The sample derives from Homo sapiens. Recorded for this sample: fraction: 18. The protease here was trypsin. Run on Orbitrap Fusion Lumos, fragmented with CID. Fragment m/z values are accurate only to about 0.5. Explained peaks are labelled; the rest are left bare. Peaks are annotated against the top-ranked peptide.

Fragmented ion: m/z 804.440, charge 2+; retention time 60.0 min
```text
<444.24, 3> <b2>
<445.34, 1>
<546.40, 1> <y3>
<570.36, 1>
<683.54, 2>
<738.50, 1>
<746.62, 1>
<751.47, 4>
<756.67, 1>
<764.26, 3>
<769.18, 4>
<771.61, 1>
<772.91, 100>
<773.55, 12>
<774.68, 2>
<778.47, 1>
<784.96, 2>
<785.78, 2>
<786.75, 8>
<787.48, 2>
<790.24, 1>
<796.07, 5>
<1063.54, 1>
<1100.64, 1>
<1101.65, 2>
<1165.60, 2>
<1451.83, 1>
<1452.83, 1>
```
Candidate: (+229.16)-VDM(+15.99)VNEEIGK(+229.16)
Est. probability: 0.60
Neutral mass: 1606.865 Da